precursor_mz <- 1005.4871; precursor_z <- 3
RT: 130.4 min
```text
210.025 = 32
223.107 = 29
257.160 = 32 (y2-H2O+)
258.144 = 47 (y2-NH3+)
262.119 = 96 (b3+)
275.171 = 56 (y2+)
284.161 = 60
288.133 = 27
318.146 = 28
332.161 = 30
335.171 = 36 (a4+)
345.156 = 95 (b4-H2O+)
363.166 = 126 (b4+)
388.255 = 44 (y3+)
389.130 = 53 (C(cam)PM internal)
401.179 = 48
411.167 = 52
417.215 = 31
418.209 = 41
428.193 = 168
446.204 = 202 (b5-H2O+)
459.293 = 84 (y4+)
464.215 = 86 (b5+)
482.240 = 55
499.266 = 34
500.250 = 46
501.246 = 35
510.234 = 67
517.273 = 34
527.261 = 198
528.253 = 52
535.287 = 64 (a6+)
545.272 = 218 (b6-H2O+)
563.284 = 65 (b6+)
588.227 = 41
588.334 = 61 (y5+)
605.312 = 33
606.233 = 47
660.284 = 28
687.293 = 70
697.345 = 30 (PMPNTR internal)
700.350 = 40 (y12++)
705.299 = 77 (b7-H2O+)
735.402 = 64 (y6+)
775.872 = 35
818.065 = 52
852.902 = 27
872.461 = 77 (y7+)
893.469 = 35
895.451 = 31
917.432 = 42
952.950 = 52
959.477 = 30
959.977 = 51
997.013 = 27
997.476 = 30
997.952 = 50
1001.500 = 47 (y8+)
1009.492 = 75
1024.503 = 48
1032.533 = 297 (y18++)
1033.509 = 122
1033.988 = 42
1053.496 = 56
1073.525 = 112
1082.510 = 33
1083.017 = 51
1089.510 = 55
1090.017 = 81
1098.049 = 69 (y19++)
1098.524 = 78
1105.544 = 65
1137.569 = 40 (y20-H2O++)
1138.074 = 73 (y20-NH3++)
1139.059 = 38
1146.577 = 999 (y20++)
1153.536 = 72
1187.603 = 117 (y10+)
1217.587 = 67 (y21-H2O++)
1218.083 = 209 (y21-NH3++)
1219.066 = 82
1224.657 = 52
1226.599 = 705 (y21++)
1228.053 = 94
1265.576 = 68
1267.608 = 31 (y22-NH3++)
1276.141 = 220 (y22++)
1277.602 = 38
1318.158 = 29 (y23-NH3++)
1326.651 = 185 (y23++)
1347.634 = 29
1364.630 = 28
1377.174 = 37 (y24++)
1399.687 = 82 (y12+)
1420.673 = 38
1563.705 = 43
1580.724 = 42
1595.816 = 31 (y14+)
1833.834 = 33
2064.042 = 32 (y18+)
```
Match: GGFTTVC(cam)PMPNTRPVPDSVEHFEALQK
How sure: 99%
Modifications: carbamidomethylation on C7; Elemental formula: C132H204N36O41S2; Calculated monoisotopic mass: 3013.4426 Da; Mass error: -1.0 ppm; Matched intensity: 60%; Source protein: Dihydroorotase (pyrC, P65905); Measured neutral mass: 3013.439 Da; Residues whose order the peaks leave open: G1-F3, P10-R13, P14-V15, P16-D17, S18-V19, Q26-K27

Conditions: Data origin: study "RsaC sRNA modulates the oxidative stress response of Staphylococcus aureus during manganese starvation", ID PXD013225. Species of origin: Staphylococcus aureus. Experimental condition: material: cytoplasmic proteins; method: label-free nanoLC-MS/MS. Digestion of the proteins employed trypsin.